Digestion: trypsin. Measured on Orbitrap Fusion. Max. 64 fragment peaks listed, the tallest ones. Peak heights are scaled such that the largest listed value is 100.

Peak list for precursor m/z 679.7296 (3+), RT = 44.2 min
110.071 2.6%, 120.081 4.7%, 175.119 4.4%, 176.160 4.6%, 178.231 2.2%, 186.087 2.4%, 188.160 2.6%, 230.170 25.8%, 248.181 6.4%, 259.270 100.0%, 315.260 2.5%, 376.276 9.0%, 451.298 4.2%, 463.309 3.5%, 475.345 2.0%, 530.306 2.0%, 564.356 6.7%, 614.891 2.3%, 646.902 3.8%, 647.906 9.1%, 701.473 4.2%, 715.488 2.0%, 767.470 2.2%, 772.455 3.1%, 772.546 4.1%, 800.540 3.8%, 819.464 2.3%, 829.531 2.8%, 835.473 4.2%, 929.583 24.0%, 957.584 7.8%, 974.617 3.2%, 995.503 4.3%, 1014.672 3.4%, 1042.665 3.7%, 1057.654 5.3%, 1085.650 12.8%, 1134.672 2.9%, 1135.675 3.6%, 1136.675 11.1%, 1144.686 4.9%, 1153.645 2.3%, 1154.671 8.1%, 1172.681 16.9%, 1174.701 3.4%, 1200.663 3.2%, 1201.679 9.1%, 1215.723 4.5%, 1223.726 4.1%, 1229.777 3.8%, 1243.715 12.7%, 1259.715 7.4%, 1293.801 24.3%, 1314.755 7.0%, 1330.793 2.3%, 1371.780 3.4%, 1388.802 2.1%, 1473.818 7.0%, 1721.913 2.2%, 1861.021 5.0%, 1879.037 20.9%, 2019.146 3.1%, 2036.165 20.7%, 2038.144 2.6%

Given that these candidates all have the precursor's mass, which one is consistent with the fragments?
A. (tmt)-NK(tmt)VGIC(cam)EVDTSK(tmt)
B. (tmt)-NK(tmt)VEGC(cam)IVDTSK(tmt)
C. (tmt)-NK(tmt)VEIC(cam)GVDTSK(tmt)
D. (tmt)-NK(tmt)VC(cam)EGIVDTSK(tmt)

C = (tmt)-NK(tmt)VEIC(cam)GVDTSK(tmt). The matched b and y ions number 7 for A, 8 for B, 11 for C and 7 for D.

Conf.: strong
Fragment ions: 376.276 -> y1; 463.309 -> y2; 564.356 -> y3; 835.473 -> y6; 995.503 -> y7; 701.473 -> b2; 800.540 -> b3; 929.583 -> b4; 1042.665 -> b5; 1259.715 -> b7; 1473.818 -> b9; 772.546 -> a3; 1014.672 -> a5; 230.170 -> tag ion